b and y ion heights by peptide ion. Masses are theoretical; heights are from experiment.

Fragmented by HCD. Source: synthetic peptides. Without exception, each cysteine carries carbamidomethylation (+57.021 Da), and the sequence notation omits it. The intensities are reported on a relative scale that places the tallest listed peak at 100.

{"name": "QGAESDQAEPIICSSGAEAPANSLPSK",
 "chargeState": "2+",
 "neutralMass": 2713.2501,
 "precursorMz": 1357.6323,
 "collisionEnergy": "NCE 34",
 "masses": [147.113, 257.124, 331.198, 386.167, 588.226, 813.446, 884.484, 916.364, 1293.603, 1315.649, 1475.679, 1798.900],
 "heights": [15, 14, 100, 19, 22, 89, 23, 27, 21, 26, 32, 22],
 "label": ["y1", "b3", "y3", "b4", "b6", "y8", "y9", "b9", "y26++", "y14", "y15", "y18"]}

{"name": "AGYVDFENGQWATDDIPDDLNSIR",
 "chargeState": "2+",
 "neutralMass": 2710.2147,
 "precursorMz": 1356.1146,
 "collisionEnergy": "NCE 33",
 "masses": [175.119, 288.203, 292.129, 375.235, 391.198, 489.278, 506.225, 602.362, 653.293, 717.389, 782.336, 832.416, 896.378, 929.469, 953.400, 1042.553, 1081.458, 1157.580, 1267.538, 1272.607, 1338.575, 1373.654, 1444.691, 1630.771, 1758.829, 1815.851, 1929.894],
 "heights": [12, 4, 17, 8, 3, 8, 5, 34, 4, 27, 5, 5, 2, 100, 4, 32, 2, 16, 2, 13, 2, 21, 25, 16, 1, 5, 4],
 "label": ["y1", "y2", "b3", "y3", "b4", "y4", "b5", "y5", "b6", "y6", "b7", "y7", "b8", "y8", "b9", "y9", "b10", "y10", "b11", "y11", "b12", "y12", "y13", "y14", "y15", "y16", "y17"]}

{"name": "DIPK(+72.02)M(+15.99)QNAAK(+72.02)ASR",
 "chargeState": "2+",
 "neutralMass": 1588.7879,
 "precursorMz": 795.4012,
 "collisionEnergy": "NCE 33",
 "masses": [175.119, 229.118, 262.151, 326.171, 333.188, 533.304, 604.341, 632.819, 675.378, 681.346, 789.421, 917.480, 1064.515, 1264.631, 1361.684],
 "heights": [39, 6, 7, 5, 11, 8, 11, 16, 11, 100, 10, 39, 22, 7, 8],
 "label": ["y1", "b2", "y2", "b3", "y3", "y4", "y5", "y10++", "y6", "y11++", "y7", "y8", "y9", "y10", "y11"]}

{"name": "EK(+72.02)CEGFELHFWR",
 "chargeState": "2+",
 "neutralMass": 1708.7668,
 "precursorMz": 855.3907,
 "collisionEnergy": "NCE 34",
 "masses": [175.119, 330.166, 361.198, 508.267, 645.326, 758.410, 887.452, 1034.521, 1091.542, 1220.585],
 "heights": [50, 35, 48, 58, 58, 43, 36, 29, 100, 62],
 "label": ["y1", "b2", "y2", "y3", "y4", "y5", "y6", "y7", "y8", "y9"]}

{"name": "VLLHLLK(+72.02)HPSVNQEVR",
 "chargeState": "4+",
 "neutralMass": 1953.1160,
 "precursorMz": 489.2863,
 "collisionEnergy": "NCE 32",
 "masses": [175.119, 213.160, 266.148, 274.187, 297.201, 323.169, 326.244, 372.704, 375.238, 403.230, 404.248, 416.220, 463.303, 464.746, 475.286, 513.827, 531.289, 533.275, 543.634, 560.986, 562.353, 576.387, 581.328, 605.869, 633.333, 645.331, 689.471, 689.875, 744.400, 746.418, 776.454, 814.947, 831.432, 889.587, 928.485, 1026.646],
 "heights": [100, 24, 8, 14, 1, 5, 1, 1, 33, 54, 21, 4, 2, 7, 1, 5, 15, 7, 8, 2, 1, 3, 10, 10, 9, 12, 3, 4, 1, 19, 6, 2, 14, 4, 6, 5],
 "label": ["y1", "b2", "y4++", "y2", "b7+++", "y5++", "b3", "y6++", "b9+++", "y3", "b10+++", "y7++", "b4", "y8++", "b12+++", "b8++", "y4", "y9++", "y13+++", "b14+++", "b9++", "b5", "y14+++", "b10++", "y10++", "y5", "b6", "y11++", "y6", "y12++", "b13++", "y13++", "y7", "b7", "y8", "b8"]}

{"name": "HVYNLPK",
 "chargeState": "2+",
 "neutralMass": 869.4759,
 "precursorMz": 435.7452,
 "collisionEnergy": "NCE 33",
 "masses": [147.113, 237.135, 244.166, 257.624, 357.250, 400.198, 471.293, 514.241, 627.325, 634.356, 733.424],
 "heights": [26, 65, 100, 2, 7, 12, 12, 53, 33, 22, 16],
 "label": ["y1", "b2", "y2", "b4++", "y3", "b3", "y4", "b4", "b5", "y5", "y6"]}

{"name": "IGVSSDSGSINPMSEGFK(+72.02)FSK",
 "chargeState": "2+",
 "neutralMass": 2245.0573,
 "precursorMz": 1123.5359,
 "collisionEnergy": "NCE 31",
 "masses": [147.113, 171.113, 234.145, 270.181, 357.213, 381.213, 444.245, 559.272, 581.329, 615.297, 646.304, 703.326, 728.398, 785.419, 790.358, 903.442, 914.462, 945.433, 988.949, 1001.494, 1017.485, 1038.483, 1114.537, 1132.534, 1229.587, 1245.578, 1332.610, 1343.630, 1456.714, 1543.746, 1600.768, 1665.742, 1687.800, 1802.827, 1889.859, 1976.891],
 "heights": [11, 15, 33, 12, 14, 45, 3, 11, 34, 2, 6, 5, 8, 43, 18, 4, 16, 2, 1, 34, 25, 1, 3, 11, 100, 2, 2, 76, 9, 16, 16, 4, 9, 2, 2, 1],
 "label": ["y1", "b2", "y2", "b3", "b4", "y3", "b5", "b6", "y4", "y10++", "b7", "b8", "y5", "y6", "b9", "b10", "y7", "y17++", "y18++", "y8", "b11", "y19++", "b12", "y9", "y10", "b13", "b14", "y11", "y12", "y13", "y14", "b17", "y15", "y16", "y17", "y18"]}

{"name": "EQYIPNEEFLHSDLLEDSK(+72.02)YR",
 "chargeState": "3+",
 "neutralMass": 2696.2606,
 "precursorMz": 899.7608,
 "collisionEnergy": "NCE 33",
 "masses": [175.119, 258.108, 421.172, 625.330, 717.847, 740.357, 869.400, 982.484, 1033.987, 1082.513, 1095.568, 1139.055, 1210.595, 1297.627, 1434.686, 1547.770, 1694.838],
 "heights": [34, 79, 34, 39, 10, 16, 24, 13, 11, 100, 24, 8, 24, 63, 64, 17, 11],
 "label": ["y1", "b2", "b3", "y4", "y11++", "y5", "y6", "y7", "y16++", "y17++", "y8", "y18++", "y9", "y10", "y11", "y12", "y13"]}

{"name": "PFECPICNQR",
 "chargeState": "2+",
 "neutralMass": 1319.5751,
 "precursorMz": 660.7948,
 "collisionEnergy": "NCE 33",
 "masses": [175.119, 245.128, 303.178, 374.171, 394.198, 417.220, 474.213, 534.202, 577.251, 690.335, 787.388, 947.419, 1076.461, 1223.530],
 "heights": [31, 40, 3, 29, 6, 6, 7, 12, 12, 10, 100, 54, 57, 32],
 "label": ["y1", "b2", "y2", "b3", "y6++", "y3", "y7++", "b4", "y4", "y5", "y6", "y7", "y8", "y9"]}